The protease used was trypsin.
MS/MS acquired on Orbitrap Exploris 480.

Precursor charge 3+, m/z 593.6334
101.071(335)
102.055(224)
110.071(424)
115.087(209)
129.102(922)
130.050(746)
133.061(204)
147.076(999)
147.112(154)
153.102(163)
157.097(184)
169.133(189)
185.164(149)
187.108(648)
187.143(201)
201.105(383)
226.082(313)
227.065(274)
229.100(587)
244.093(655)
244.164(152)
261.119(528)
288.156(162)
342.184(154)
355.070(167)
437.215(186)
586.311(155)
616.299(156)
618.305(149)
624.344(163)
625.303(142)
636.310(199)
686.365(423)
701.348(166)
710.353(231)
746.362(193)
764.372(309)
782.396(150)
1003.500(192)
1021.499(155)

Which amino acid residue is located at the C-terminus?
Residue: glutamine (Q).

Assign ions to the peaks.
Imm-Q 101.07; a1 102.06; Imm-H 110.07; int(GV-28) 129.10; y1-17 130.05; y1 147.08; int(GV) 157.10; int(PM-28) 201.11; int(PM) 229.10; y2-17 244.09; y2 261.12; int(PMI) 342.18; b4 437.22; b11-18^2 616.30; b6-18 618.31; b11^2 625.30; b6 636.31; b13-18^2 701.35; b13^2 710.35; b7-18 746.36; b7 764.37; b9-18 1003.50; b9 1021.50

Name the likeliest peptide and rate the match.
EGIHAQQKEPMIGVNQ
Posterior probability: 0.99
Runners-up: none